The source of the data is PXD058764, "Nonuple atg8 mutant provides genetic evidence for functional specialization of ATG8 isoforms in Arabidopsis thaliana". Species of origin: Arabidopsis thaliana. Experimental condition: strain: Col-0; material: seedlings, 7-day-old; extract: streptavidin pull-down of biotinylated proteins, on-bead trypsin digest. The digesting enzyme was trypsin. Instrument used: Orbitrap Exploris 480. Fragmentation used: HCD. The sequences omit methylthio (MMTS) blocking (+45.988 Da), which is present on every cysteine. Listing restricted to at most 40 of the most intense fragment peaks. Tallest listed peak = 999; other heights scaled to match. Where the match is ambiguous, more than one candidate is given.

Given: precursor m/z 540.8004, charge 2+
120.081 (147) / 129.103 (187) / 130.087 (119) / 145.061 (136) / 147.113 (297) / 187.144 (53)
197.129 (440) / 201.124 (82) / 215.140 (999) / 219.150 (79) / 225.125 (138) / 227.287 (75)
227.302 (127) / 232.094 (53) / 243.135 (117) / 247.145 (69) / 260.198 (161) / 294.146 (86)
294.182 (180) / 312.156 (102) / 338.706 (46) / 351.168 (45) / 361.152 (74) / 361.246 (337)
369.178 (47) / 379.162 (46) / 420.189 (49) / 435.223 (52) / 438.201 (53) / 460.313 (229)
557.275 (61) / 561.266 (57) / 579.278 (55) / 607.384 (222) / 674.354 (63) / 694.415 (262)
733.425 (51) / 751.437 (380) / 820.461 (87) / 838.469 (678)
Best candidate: ELSGSFVTLK
Confidence in the match: near certain, 99%
Chemical formula: C49H81N11O16 | Monoisotopic mass: 1079.5863 Da | Precursor error: -0.0 ppm | Matched intensity: 78% | Bonds covered: 8 of 9 | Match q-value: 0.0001 | Order not shown by the fragments: E1-L2
Interpreted peaks:
- 147.113: y1
- 260.198: y2
- 361.246: y3
- 460.313: y4
- 607.384: y5
- 694.415: y6
- 751.437: y7
- 838.469: y8
- 243.135: b2
- 129.103: y1-H2O
- 130.087: y1-NH3
- 338.706: y6-H2O(2+)
- 733.425: y7-H2O
- 820.461: y8-H2O
- 225.125: b2-H2O
- 312.156: b3-H2O
- 369.178: b4-H2O
- 215.140: a2
- 145.061: SG internal
- 201.124: LS internal
- 219.150: FV-CO internal
- 232.094: SGS internal
- 247.145: FV internal
- 379.162: SGSF internal
- 435.223: SFVT internal
- 120.081: immonium F